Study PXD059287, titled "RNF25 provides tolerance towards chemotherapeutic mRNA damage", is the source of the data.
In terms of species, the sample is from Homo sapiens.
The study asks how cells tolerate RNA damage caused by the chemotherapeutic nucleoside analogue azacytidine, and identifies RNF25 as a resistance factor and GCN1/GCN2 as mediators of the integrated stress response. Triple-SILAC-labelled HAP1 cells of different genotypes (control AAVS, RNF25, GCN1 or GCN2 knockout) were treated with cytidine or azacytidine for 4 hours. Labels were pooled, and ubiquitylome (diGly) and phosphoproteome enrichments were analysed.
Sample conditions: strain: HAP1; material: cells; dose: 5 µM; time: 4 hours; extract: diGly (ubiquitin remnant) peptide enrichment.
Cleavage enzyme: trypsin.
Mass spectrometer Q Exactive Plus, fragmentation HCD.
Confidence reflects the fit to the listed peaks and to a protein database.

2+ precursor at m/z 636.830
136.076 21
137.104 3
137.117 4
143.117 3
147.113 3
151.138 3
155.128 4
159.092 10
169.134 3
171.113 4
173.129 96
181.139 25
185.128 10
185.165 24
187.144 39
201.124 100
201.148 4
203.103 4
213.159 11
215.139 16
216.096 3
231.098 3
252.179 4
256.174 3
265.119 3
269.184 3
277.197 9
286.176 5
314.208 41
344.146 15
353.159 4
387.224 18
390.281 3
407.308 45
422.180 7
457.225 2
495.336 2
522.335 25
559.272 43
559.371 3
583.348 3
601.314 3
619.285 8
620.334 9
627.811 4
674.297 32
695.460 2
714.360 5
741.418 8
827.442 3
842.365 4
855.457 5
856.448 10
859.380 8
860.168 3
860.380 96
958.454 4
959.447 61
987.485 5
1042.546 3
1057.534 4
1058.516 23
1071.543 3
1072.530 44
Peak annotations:
185.13 → y1
286.18 → y2
387.22 → y3
559.27 → y5
674.30 → y6
860.38 → y7
959.45 → y8
1072.53 → y9
201.12 → b2
314.21 → b3
987.49 → b9
842.37 → y7-H2O
422.18 → y7-NH3^2
173.13 → a2
185.17 → internal-VI-CO
203.10 → internal-TT
213.16 → internal-VI
159.09 → imm(W)
Call: TVIVWDGDTTR[Label:13C(6)15N(4)]
Probability correct: 99%
Runners-up: -
Elemental formula: C49[13C]6H87N11[15N]4O19
Theoretical neutral mass: 1271.6385 Da
Intensity explained: 63%
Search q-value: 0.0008
Protein's organism: Homo sapiens
Precursor neutral mass: 1271.645 Da
Order not shown by the fragments: T1-V2, G7-D8